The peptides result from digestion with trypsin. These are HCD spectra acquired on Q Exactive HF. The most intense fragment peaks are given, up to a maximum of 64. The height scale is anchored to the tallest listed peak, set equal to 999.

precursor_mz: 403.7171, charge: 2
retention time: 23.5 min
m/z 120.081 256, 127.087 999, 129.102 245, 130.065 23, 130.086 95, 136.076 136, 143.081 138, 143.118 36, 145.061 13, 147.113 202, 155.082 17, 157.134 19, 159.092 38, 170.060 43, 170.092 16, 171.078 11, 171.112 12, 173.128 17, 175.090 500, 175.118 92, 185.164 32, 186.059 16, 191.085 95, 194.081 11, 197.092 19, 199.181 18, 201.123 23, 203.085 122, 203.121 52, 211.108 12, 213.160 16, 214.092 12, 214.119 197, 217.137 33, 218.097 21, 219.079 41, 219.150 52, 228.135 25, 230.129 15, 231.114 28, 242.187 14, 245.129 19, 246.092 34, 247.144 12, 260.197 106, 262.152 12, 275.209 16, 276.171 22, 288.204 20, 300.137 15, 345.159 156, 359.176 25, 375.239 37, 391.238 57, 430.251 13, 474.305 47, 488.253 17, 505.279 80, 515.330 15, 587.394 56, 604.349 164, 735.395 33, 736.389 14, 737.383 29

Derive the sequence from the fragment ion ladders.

The precursor is at m/z 403.7171, its charge is 2+, and its neutral mass is 805.420 Da.

y ions in order from the C-terminus, measured from water plus a proton (19.018):
y1 147.113: +128.095 = K
y2 260.197: +113.084 = L/I
y3 391.238: +131.041 = M
y4 505.279: +114.041 = N
y5 604.349: +99.070 = V
y6 735.395: +131.046 = M
What is left from the last y ion to MH+: 71.03 = A

The matched sequence, AMVNMLK, has a theoretical mass of 805.419 Da. Caveat: nothing in these steps tells L from I.

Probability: 0.99
Peaks accounted for: y(1)-H2O (129.10); y(1)-NH3 (130.09); y(1) (147.11); a(2) (175.09); b(2) (203.09); y(2)-H2O (242.19); y(2) (260.20); int(MVN) (345.16); int(NML) (359.18); y(3) (391.24); y(4)-NH3 (488.25); y(4) (505.28); y(5) (604.35); y(6) (735.40)